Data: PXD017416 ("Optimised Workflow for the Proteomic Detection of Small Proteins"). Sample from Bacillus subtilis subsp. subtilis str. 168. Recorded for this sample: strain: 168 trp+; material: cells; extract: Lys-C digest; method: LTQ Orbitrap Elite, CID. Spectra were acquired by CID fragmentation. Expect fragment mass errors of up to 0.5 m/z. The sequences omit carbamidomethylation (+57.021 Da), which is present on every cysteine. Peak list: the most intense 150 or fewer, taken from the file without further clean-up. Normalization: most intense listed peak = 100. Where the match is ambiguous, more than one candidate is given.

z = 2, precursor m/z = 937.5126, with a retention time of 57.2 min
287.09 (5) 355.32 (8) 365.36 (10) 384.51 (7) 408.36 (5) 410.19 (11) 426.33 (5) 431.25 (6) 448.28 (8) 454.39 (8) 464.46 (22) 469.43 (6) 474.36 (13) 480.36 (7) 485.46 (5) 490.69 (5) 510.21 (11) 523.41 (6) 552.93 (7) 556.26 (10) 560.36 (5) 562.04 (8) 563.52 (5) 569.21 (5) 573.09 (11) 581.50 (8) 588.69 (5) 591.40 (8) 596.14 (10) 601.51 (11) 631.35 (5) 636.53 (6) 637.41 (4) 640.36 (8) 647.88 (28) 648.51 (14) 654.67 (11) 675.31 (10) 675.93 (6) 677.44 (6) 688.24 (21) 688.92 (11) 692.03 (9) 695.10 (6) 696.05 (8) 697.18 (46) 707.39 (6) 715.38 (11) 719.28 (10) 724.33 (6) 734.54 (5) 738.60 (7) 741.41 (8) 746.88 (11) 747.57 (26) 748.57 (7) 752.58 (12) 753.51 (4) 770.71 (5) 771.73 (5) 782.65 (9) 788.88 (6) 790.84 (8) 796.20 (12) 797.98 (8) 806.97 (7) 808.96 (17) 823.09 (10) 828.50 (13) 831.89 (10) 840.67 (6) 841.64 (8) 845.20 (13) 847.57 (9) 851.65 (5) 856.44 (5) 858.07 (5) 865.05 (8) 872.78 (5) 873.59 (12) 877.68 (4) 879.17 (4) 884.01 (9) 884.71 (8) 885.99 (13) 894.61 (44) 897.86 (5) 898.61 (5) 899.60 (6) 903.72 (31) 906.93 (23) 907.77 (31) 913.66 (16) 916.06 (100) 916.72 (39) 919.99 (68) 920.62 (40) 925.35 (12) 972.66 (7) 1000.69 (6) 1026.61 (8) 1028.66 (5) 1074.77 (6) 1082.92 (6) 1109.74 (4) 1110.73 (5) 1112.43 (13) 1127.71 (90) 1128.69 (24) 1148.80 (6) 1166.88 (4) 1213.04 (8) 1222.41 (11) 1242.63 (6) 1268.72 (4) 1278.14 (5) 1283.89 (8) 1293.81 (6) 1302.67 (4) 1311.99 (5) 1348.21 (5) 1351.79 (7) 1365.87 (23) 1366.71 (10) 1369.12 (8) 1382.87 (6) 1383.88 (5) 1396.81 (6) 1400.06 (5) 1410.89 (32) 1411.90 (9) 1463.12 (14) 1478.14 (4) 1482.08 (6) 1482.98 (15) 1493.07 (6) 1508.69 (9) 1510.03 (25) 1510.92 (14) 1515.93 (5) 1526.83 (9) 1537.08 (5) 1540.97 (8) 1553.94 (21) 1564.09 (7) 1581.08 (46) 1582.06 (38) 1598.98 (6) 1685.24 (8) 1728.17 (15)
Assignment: VIANAEGNRTTPSVVAFK (confidence 0.99)
Modified residues: none
Molecular formula: C82H136N24O26
Theoretical neutral mass: 1873.0058 Da
Explained intensity: 24%
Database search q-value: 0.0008
Source protein: Chaperone protein DnaK (dnaK, P17820)
Protein positions: 26-43
Residues whose order the peaks leave open: V1-A3, N4-A5, E6-T10, P12-S13
Assigned peaks:
365.36 → y3
464.46 → y4
469.43 → b5
563.52 → y5
581.50 → b6-NH3
747.57 → y7
748.57 → y7 13C
752.58 → b8-NH3
753.51 → b8-NH3 13C
796.20 → y15^2
1026.61 → b10
1109.74 → b11-H2O
1110.73 → b11-NH3
1127.71 → b11
1128.69 → b11 13C
1293.81 → b13-H2O
1382.87 → a14
1410.89 → b14
1411.90 → b14 13C
1510.03 → b15
1510.92 → b15 13C
1581.08 → b16
1582.06 → b16 13C
1728.17 → b17